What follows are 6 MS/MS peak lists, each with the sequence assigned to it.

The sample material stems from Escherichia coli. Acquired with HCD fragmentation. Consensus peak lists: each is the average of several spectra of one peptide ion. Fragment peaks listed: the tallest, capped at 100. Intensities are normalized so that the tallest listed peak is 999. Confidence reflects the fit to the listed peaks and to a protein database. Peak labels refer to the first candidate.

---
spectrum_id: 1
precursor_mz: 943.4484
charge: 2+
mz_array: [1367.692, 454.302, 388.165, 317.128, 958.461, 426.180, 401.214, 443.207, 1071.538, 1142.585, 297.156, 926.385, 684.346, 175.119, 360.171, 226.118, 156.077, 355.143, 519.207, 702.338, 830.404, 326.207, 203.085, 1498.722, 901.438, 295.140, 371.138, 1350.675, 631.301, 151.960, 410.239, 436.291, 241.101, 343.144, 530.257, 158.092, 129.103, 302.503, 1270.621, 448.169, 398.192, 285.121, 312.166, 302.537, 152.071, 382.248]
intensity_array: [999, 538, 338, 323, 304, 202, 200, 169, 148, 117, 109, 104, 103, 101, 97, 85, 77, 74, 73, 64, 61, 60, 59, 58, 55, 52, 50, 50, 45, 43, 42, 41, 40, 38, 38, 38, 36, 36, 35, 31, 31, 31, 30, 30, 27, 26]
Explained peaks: y1 +R (175.119), y3 +PE (401.214), y4 +E (530.257), y5 +T (631.301), y6 +A (702.338), y7 +Q (830.404), y8 +A (901.438), y9 +G (958.461), y10 +L (1071.538), y11 +A (1142.585), y12 +Q (1270.621), y13 +P (1367.692), y13^2+ (684.346), y14 +M (1498.722), b2 +MA (203.085), b3 +N (317.128), b4 +A (388.165), b5 +M (519.207), y1-NH3 (158.092), y13-NH3 (1350.675), b4-NH3 (371.138), a4 (360.171), internal PQ (226.118), internal PQA (297.156), internal PQAL (410.239)
Hits:
* MANAMPQALGAQATEPER [very high, 99%]
Matched intensity: 68% | Backbone bonds with an ion: 15 of 17 | Protein: Pyruvate dehydrogenase [ubiquinone] (poxB, P07003) | Protein's organism: Escherichia coli | Stretches of unproven order: M1-A2, P16-E17

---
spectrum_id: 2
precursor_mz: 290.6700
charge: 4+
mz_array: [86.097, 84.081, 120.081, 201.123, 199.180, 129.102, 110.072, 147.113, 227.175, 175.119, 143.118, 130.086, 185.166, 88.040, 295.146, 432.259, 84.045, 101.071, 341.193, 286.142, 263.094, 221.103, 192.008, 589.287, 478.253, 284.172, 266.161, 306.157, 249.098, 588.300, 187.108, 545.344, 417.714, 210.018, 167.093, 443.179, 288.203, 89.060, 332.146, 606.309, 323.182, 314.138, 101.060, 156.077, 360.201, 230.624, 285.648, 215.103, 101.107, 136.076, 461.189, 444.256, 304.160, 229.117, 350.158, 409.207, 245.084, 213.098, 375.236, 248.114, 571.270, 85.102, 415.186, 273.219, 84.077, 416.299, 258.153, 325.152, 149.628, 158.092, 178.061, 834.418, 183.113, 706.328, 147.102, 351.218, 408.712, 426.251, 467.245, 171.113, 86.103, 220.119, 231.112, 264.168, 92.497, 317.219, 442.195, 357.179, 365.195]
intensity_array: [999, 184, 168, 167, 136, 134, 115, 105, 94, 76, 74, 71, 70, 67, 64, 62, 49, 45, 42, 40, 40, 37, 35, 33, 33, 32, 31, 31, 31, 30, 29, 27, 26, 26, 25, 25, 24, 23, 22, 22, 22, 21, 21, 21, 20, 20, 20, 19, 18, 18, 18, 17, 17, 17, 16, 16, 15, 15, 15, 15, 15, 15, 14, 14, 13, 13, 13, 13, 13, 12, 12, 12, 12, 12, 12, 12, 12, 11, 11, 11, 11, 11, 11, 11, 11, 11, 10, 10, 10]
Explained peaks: y1 +K (147.113), y2 +H (284.172), y3 +G (341.193), y4 +H (478.253), y5 +Q (606.309), y6^2+ +I (360.201), y7 +D (834.418), y7^2+ (417.714), y8^2+ +V (467.245), b2 +LL (227.175), y1-H2O (129.102), y1-NH3 (130.086), y2-H2O (266.161), y3-H2O (323.182), y4-NH3^2+ (231.112), y5-NH3 (589.287), y5-NH3^2+ (295.146), y7-H2O^2+ (408.712), y7-NH3^2+ (409.207), a2 (199.180), internal VD-CO (187.108), internal DI-CO (201.123), internal VD (215.103), internal DI (229.117), internal HGH (332.146), internal DIQ (357.179), Q-NH3 immonium (84.045), K-NH3 immonium (84.081), L/I immonium (86.097), D immonium (88.040), Q immonium (101.071), K immonium (101.107), H immonium (110.072)
Hits:
* LLVDIQHGHK [very high, 99%]
Matched intensity: 66% | Backbone bonds with an ion: 8 of 9 | Protein: Ribosomal RNA large subunit methyltransferase I (rlmI, P75876) | Protein's organism: Escherichia coli | Stretches of unproven order: none

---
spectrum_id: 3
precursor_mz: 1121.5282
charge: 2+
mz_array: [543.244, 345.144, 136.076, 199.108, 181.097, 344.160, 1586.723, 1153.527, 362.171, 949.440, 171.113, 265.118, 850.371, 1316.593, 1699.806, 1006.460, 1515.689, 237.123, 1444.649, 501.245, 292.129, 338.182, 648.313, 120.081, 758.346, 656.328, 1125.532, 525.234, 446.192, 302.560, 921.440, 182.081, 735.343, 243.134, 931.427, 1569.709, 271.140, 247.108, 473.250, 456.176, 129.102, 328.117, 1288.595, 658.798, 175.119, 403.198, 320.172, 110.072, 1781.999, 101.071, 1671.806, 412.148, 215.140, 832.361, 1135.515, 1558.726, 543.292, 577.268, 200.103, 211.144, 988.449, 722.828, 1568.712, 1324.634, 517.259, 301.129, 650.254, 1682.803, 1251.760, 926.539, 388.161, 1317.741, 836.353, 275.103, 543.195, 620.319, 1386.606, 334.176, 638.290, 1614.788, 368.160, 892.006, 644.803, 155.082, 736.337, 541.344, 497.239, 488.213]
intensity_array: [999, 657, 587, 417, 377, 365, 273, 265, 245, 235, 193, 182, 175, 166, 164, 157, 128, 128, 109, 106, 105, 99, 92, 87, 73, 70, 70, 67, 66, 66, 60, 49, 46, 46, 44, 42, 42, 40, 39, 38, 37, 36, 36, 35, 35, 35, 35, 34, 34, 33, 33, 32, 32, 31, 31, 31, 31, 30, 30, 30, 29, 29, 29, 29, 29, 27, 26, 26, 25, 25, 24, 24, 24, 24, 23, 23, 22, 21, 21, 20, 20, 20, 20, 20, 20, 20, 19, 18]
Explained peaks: y1 +Y (182.081), y2 +Y (345.144), y3 +T (446.192), y4 +P (543.244), y5 +I (656.328), b3 +LSH (338.182), b4 +Y (501.245), b5 +F (648.313), b6 +S (735.343), b7 +D (850.371), b8 +V (949.440), b9 +G (1006.460), b10 +F (1153.527), b10^2+ (577.268), b11 +Y (1316.593), b11^2+ (658.798), b12 +Q (1444.649), b12^2+ (722.828), b13 +A (1515.689), b13^2+ (758.346), b14 +A (1586.723), b15 +I (1699.806), y4-H2O (525.234), b3-H2O (320.172), b7-H2O (832.361), b8-H2O (931.427), b9-H2O (988.449), b10-H2O (1135.515), b14-H2O (1568.712), b14-NH3 (1569.709), a4 (473.250), a5 (620.319), a8 (921.440), a10 (1125.532), a11 (1288.595), a14 (1558.726), a15 (1671.806), internal PT-CO (171.113), internal PT-H2O (181.097), internal PT (199.108), internal QA (200.103), internal IP (211.144), internal TY-CO (237.123), internal TY-H2O (247.108), internal TY (265.118), internal QAA (271.140), internal YQ (292.129), internal HY (301.129), internal PTY-H2O (344.160), internal PTY (362.171), internal GFY (368.160), internal SHY (388.161), Q immonium (101.071), H immonium (110.072), F immonium (120.081), Y immonium (136.076), b6 isotope (736.337)
Hits:
* LSHYFSDVGFYQAAIPTYY [very high, 99%]
Matched intensity: 90% | Backbone bonds with an ion: 16 of 18 | Protein: Polyamine aminopropyltransferase (speE, P09158) | Protein's organism: Escherichia coli | Stretches of unproven order: L1-H3

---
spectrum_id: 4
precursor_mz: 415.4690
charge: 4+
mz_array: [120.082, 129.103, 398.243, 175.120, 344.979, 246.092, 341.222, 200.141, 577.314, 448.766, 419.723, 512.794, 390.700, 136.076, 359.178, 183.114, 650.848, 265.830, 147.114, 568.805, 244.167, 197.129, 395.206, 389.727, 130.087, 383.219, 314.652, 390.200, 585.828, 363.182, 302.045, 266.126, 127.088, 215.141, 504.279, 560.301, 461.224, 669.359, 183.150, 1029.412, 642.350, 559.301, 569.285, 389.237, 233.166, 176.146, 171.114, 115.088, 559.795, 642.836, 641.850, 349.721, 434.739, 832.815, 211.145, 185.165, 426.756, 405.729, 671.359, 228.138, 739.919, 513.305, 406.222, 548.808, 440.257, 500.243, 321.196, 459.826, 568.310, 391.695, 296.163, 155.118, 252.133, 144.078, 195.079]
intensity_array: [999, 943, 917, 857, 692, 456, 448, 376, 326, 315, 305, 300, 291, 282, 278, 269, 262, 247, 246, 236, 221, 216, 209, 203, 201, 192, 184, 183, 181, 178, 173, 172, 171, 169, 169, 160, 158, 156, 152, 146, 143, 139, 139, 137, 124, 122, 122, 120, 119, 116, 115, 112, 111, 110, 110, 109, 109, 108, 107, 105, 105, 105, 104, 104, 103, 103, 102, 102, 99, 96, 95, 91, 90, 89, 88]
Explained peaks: y1 +R (175.120), y3^2+ +RR (244.167), y5^2+ +PN (349.721), y6^2+ +P (398.243), y6^3+ (265.830), y7^2+ +T (448.766), y8^2+ +Q (512.794), y9^2+ +E (577.314), y10^2+ +F (650.848), b2 +MN (246.092), b3 +I (359.178), y6-NH3^2+ (389.727), y7-NH3^2+ (440.257), y8-NH3^2+ (504.279), y9-H2O^2+ (568.310), y9-NH3^2+ (568.805), y10-H2O^2+ (641.850), y10-NH3^2+ (642.350), internal TPP (296.163), internal IFE (390.200), F immonium (120.082), y8^2+ isotope (513.305)
Hits:
* MNIFEQTPPNRRR [very high, 99%]
Matched intensity: 41% | Backbone bonds with an ion: 9 of 12 | Protein: Inner membrane protein YagU (yagU, P0AAA1) | Protein's organism: Escherichia coli | Stretches of unproven order: M1-N2, P9-N10

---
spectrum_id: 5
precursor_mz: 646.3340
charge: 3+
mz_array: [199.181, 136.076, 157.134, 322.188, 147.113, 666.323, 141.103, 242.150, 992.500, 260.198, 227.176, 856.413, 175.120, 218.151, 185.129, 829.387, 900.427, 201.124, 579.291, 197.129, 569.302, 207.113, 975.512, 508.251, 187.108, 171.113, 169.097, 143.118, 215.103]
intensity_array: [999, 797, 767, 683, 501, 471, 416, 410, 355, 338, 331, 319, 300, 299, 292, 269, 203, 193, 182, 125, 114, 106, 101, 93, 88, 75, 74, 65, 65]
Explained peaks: y1 +R (175.120), y2 +F (322.188), y4 +AD (508.251), y5 +A (579.291), y6 +S (666.323), y7 +Y (829.387), y8 +A (900.427), b2 +LL (227.176), a2 (199.181), Y immonium (136.076)
Hits:
* LLNIRDPSQAYSAADFR [very high, 99%]
Matched intensity: 48% | Backbone bonds with an ion: 8 of 16 | Stretches of unproven order: N3-Q9, A14-D15

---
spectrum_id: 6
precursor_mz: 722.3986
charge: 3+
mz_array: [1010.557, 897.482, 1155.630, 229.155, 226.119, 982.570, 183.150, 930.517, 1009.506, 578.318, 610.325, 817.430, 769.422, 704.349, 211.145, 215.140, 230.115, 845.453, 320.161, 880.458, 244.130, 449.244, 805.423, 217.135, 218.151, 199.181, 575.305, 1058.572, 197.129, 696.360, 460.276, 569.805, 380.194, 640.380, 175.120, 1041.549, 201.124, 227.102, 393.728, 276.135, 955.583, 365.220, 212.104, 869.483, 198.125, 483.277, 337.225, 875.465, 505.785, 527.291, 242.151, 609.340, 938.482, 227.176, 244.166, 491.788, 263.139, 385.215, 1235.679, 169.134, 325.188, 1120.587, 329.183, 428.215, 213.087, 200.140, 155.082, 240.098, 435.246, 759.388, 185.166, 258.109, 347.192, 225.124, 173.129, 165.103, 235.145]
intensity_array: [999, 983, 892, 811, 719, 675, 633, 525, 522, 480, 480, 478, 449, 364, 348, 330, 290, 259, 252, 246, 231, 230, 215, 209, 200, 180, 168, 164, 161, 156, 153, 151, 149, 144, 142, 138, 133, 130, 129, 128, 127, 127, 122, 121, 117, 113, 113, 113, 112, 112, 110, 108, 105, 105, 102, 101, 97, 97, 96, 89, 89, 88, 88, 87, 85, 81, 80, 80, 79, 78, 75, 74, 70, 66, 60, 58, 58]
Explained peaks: y2 +AK (218.151), y3 +E (347.192), y4 +L (460.276), y5 +D (575.305), y6 +E (704.349), y7 +L (817.430), y8 +L (930.517), y9 +Q (1058.572), y10 +P (1155.630), y10^2+ (578.318), b2 +LQ (242.151), b4 +RE (527.291), b5 +L (640.380), b6 +E (769.422), b6^2+ (385.215), b7 +Q (897.482), b7^2+ (449.244), b8 +L (1010.557), b8^2+ (505.785), b10 +PQ (1235.679), y2-H2O (200.140), y2-NH3 (201.124), y3-H2O (329.183), y9-NH3 (1041.549), y10-NH3^2+ (569.805), y15-H2O^2+ (875.465), b2-NH3 (225.124), b7-NH3 (880.458), b10-H2O^2+ (609.340), a7 (869.483), a8 (982.570), internal LP-CO (183.150), internal PQ-CO (198.125), internal LL-CO (199.181), internal LP (211.145), internal PQ (226.119), internal LL (227.176), internal EQ-CO (230.115), internal EQ-H2O (240.098), internal EQ (258.109), internal PQLLED (696.360)
Hits:
* LQRELEQLPQLLEDLEAK [very high, 99%]
Matched intensity: 65% | Backbone bonds with an ion: 14 of 17 | Protein: ATP-binding protein Uup (uup, P43672) | Protein's organism: Escherichia coli | Stretches of unproven order: L1-Q2, R3-E4, A17-K18